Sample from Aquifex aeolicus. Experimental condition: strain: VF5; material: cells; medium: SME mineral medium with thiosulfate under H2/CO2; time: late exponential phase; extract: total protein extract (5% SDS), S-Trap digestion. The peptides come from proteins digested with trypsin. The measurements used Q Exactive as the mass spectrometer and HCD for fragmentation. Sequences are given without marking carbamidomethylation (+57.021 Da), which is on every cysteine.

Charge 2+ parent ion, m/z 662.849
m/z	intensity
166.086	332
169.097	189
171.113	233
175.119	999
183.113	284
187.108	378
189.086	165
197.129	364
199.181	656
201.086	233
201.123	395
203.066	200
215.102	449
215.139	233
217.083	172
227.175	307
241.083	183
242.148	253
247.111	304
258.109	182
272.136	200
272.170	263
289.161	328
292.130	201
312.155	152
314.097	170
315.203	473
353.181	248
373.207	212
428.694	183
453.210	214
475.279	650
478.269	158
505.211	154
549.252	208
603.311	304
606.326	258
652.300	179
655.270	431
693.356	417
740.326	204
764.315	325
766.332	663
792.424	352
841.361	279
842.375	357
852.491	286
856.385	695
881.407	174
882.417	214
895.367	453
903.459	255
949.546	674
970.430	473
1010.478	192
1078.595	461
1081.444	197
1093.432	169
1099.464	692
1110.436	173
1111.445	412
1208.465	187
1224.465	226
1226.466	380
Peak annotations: 175.12 = y1 +R; 272.17 = y2 +P; 852.49 = y8; 949.55 = y9 +P; 475.28 = y9(2+); 1078.60 = y10 +E; 247.11 = b2 +VM(ox); 183.11 = b2-CH4SO; 312.16 = b3-CH4SO
Candidate sequences: {"VM(ox)EPPAGELLPR": 0.90}
Modifications: oxidation on M2
Monoisotopic mass: 1323.6857 Da
Backbone bonds with an ion: 5 of 11
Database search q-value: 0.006
Protein: Hydrogenase expression/formation protein (hypE, O67132)
Taxon: Aquifex aeolicus
Order not shown by the fragments: V1-M2, P5-L10
Another precursor seems to contribute: LGAYQVSPFSQK, charge 2, m/z 662.85; its peaks: 171.11 = b2; 242.15 = b3; 606.33 = y5; 693.36 = y6; 792.42 = y7